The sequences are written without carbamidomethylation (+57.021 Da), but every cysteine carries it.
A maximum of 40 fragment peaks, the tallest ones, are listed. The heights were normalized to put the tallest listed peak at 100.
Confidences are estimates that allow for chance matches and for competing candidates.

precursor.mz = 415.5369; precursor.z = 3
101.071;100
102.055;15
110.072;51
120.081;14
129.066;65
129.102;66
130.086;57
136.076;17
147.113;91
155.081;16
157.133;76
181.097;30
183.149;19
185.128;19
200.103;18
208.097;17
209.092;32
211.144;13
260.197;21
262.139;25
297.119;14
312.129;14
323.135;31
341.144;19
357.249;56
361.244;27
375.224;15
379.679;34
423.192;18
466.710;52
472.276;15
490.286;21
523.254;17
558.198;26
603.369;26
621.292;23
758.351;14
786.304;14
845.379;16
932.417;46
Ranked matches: {"GAAISSHMDIDK": "very high, 99%"}
Mass error: +1.8 ppm | Share of listed intensity explained: 65% | Protein match: Aldehyde dehydrogenase 1A1 (ALDH1A1, P00352)
Peak identities:
y1	147.113
y2	262.139
y3	375.224
y5	621.292
y6	758.351
y6++	379.679
y7	845.379
y7++	423.192
y8	932.417
y8++	466.710
y9++	523.254
b2	129.066
b3	200.103
y1-H2O	129.102
y1-NH3	130.086
a2	101.071
AI-CO internal	157.133
AI internal	185.128
SSH internal	312.129
immonium H	110.072

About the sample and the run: The sample analysed here came from Homo sapiens. The sample: method: Q Exactive, LC-MS/MS. The data were collected using HCD fragmentation.